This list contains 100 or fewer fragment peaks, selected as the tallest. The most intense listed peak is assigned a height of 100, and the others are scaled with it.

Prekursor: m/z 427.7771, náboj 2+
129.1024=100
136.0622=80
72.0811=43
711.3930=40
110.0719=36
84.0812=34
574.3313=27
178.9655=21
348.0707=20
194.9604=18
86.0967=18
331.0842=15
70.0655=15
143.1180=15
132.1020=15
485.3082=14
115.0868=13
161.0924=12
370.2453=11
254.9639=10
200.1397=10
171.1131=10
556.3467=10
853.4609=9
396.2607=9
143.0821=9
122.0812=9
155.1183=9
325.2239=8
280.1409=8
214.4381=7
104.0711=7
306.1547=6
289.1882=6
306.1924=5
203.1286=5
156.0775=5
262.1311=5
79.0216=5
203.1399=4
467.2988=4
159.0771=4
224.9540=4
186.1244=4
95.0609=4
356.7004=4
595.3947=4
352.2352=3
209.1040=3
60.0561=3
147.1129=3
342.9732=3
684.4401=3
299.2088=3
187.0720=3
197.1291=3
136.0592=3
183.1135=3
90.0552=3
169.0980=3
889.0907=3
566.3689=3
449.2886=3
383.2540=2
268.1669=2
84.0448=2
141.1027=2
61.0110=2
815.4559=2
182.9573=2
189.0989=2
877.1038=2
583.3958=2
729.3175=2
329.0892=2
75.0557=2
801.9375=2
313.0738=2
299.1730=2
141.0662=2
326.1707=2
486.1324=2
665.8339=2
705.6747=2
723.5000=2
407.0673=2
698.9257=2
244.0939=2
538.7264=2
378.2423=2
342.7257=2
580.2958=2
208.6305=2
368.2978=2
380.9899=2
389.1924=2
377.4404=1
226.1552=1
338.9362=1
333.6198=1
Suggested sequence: VAKAPVKAA
Estimated confidence: 0.99
Close rivals: none found
PTMs: none
Chemical formula: C39H71N11O10
Calculated monoisotopic mass: 853.5385 Da
Taxon: Homo sapiens
Precursor neutral mass: 853.540 Da
Stretches of unproven order: none
Fragment assignments: 72.0811 -> immonium V, 84.0812 -> immonium K-NH3, 70.0655 -> immonium P, 143.1180 -> a2, 485.3082 -> y5, 161.0924 -> y2, 370.2453 -> b4, 171.1131 -> b2, 556.3467 -> y6, 143.0821 -> y2-H2O, 289.1882 -> y3, 467.2988 -> b5, 352.2352 -> b4-H2O, 684.4401 -> y7, 299.2088 -> b3, 90.0552 -> y1, 566.3689 -> b6, 449.2886 -> b5-H2O, 383.2540 -> b8++, 378.2423 -> y8++, 342.7257 -> y7++

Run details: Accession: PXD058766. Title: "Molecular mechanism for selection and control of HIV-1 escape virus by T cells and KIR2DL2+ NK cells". Species listed for the study: Homo sapiens and Human immunodeficiency virus 1. Recorded for this sample: strain: CD4.221-C*12:02; material: B lymphoblastoid cells; treatment: HIV-1 NL4-3 PolV472A infection; genotype: virus Pol V472A mutant; time: 3 days post infection; extract: HLA class I peptides (W6/32 immunoprecipitation); fraction: odd fraction pool. Keep in mind that nobody digested this sample with a protease before measuring it. Measured on Q Exactive HF.